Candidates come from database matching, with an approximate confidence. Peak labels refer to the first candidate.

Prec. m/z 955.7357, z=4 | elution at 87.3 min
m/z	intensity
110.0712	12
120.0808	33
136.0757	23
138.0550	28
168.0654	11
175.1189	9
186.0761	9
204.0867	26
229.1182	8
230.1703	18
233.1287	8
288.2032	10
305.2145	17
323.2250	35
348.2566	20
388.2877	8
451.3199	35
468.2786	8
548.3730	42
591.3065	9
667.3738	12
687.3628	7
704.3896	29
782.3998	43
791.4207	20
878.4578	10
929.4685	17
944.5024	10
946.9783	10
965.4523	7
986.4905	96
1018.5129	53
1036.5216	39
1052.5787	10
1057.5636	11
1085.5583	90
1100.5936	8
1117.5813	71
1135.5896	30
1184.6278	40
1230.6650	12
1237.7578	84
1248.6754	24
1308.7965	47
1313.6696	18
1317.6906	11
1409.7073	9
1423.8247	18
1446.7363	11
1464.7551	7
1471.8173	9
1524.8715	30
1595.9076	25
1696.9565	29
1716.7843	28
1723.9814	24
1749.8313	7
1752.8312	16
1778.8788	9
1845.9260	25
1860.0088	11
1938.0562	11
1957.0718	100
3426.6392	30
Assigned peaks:
y_1 451.3199
y_2 548.3730
y_5 1237.7578
y_6 1308.7965
y_7 1423.8247
y_8 1524.8715
y_9 1595.9076
y_10 1696.9565
y_11 1860.0088
y_12 1957.0718
y_13++ 1052.5787
b_1 468.2786
b_3 667.3738
b_4 782.3998
b_5 929.4685
b_6 986.4905
b_7 1085.5583
b_8 1184.6278
b_9 1313.6696
b_12 1716.7843
a_7 1057.5636
internal VE 229.1182
Imm-F 120.0808
Imm-Y 136.0757
intact tag 305.2145
Peptide: (tmtpro)-YAQDFGVVEENC(cam)FPYTATDAPC(cam)K(tmtpro)PK(tmtpro)
Posterior probability: 0.99
Modifications: a TMTpro tag on the N-terminus, carbamidomethylation on C12, carbamidomethylation on C22, a TMTpro tag on K23 and a TMTpro tag on K25 | Theoretical neutral mass: 3818.9106 Da | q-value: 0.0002 | Species: Rattus norvegicus | Measured neutral mass: 3818.914 Da

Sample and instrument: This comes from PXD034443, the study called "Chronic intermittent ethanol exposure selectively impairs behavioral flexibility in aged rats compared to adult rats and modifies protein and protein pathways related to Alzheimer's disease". Sample: Rattus norvegicus. Peptides were produced with trypsin as the protease. The data come from Q Exactive HF.